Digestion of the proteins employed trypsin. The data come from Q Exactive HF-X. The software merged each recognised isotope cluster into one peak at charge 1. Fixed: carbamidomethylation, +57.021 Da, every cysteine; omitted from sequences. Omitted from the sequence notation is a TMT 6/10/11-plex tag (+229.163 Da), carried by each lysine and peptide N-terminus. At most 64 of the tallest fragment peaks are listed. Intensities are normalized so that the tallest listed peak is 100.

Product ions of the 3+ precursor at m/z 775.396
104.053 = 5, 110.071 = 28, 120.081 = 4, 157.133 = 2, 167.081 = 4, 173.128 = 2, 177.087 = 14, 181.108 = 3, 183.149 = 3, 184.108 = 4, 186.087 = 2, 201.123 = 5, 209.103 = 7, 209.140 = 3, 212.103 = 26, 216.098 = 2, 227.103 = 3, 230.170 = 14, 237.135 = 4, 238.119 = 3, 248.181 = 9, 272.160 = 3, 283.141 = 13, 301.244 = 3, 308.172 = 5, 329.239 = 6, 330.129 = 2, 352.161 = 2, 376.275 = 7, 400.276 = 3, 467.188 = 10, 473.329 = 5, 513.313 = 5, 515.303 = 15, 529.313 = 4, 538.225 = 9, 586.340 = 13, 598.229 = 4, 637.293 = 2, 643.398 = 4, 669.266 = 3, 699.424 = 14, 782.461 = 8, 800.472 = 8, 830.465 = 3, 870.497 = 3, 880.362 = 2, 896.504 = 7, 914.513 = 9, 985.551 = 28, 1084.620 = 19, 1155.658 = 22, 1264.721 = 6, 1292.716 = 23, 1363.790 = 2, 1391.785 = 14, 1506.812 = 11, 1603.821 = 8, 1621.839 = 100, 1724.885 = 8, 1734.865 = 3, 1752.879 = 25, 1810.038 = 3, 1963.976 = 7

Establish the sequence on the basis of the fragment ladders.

The neutral mass is 2323.166 Da for the 3+ precursor at m/z 775.396.

We read the b series from the N-terminus, starting from a proton (1.007):
b1 329.239: +328.232 = V with the terminal +229.16
b2 400.276: +71.037 = A
b3 515.303: +115.027 = D
b4 586.340: +71.037 = A
b5 699.424: +113.084 = L/I
b6 800.472: +101.048 = T
b7 914.513: +114.041 = N
b8 985.551: +71.038 = A
b9 1084.620: +99.069 = V
b10 1155.658: +71.038 = A
b11 1292.716: +137.058 = H
b12 1391.785: +99.069 = V
b13 1506.812: +115.027 = D
b14 1621.839: +115.027 = D
b15 1752.879: +131.040 = M
b17 1963.976: +211.097 = perhaps N + P (order unknown)
End of the b ladder to MH+ - H2O: 342.19 = perhaps R + W (order unknown)

So far the sequence reads VADALTNAVAHVDDM[211.097 Da][342.19 Da], with masses in place of the unread parts. Mass does not tell L from I, so L stands for either.

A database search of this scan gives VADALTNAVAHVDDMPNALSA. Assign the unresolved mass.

211.097: PN, 211.096 by calculation
342.19: ALSA, 342.190 by calculation
Whole peptide: calculated 2323.168 Da, measured 2323.166.

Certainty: confident
Ion assignments: 1621.839 [b14+] | 985.551 [b8+] | 110.071 [immonium H] | 212.103 [internal-PN] | 1752.879 [b15+] | 1292.716 [b11+] | 1155.658 [b10+] | 1084.620 [b9+] | 515.303 [b3+] | 1391.785 [b12+] | 177.087 [y2+] | 699.424 [b5+] | 230.170 [whole tag] | 283.141 [internal-PNA] | 586.340 [b4+] | 1506.812 [b13+] | 467.188 [internal-HVDD] | 914.513 [b7+] | 1724.885 [a15+] | 1603.821 [b14-H2O+] | 782.461 [b6-H2O+] | 800.472 [b6+] | 896.504 [b7-H2O+] | 1963.976 [b17+] | 209.103 [internal-AH] | 329.239 [b1+] | 1264.721 [a11+] | 104.053 [immonium M] | 308.172 [internal-VAH] | 201.123 [internal-LS] | 184.108 [internal-PN-CO] | 237.135 [internal-HV] | 272.160 [y3-H2O+] | 301.244 [a1+] | 181.108 [internal-AH-CO] | 1734.865 [b15-H2O+] | 209.140 [internal-HV-CO] | 400.276 [b2+] | 216.098 [internal-TN] | 173.128 [internal-LS-CO] | 330.129 [internal-VDD] | 1363.790 [a12+] | 352.161 [internal-HVD] | 186.087 [internal-NA]